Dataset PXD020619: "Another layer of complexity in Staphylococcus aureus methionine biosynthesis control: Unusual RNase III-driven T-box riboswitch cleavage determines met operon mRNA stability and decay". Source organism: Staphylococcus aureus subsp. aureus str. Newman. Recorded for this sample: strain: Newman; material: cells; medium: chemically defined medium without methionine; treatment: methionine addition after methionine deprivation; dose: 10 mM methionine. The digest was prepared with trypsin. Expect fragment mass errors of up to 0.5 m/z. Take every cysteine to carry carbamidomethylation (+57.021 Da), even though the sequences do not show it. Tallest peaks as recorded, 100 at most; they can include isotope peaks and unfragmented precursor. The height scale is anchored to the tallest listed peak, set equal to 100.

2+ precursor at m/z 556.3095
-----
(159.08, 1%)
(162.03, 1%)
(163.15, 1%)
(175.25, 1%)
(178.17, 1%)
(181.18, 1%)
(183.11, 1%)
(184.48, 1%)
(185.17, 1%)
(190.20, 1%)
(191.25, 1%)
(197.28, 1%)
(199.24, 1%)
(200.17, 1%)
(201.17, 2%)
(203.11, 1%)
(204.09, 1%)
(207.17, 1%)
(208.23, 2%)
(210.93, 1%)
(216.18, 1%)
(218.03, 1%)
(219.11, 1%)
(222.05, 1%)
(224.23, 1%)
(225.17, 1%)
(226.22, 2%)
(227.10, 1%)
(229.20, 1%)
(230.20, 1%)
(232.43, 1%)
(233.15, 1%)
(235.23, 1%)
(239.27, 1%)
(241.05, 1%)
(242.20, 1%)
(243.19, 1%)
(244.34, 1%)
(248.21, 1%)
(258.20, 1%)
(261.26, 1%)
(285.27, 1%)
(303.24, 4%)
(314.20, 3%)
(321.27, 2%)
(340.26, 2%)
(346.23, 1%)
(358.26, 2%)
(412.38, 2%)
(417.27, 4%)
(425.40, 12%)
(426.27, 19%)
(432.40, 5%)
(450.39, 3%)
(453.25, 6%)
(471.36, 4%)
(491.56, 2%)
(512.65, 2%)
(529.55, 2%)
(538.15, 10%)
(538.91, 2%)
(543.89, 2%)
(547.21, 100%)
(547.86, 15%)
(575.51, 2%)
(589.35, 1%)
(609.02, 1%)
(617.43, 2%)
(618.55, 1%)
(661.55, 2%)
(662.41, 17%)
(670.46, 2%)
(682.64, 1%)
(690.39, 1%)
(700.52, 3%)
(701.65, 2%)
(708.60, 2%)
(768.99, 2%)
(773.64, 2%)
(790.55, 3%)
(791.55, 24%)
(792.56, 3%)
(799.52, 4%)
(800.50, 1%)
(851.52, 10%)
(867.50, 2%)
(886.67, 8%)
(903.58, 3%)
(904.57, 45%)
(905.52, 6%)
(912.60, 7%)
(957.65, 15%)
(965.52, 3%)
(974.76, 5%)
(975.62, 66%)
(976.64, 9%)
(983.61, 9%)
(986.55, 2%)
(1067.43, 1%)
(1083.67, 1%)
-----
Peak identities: 226.22: y2 | 321.27: b3 | 412.38: y3 | 432.40: b4-H2O | 450.39: b4 | 547.21: prec-H2O++ | 575.51: y4 | 662.41: y5 | 700.52: b6 | 791.55: y6 | 792.56: y6 isotope | 886.67: b7 | 904.57: y7 | 905.52: y7 isotope | 957.65: b8 | 975.62: y8 | 976.64: y8 isotope
Best hit: K[+8.0142]AIESYWAK[+8.0142] - 0.99
PTMs: a heavy SILAC label on K1 and a heavy SILAC label on K9; Molecular formula: C40[13C]12H78N8[15N]4O14; Precursor error: +0.0 ppm; Backbone bonds with an ion: 8 of 8; From protein: 5-methyltetrahydropteroyltriglutamate--homocysteine methyltransferase (metE, A6QE38); Position in protein: 22-30; Organism: Staphylococcus aureus; Observed mass: 1110.604 Da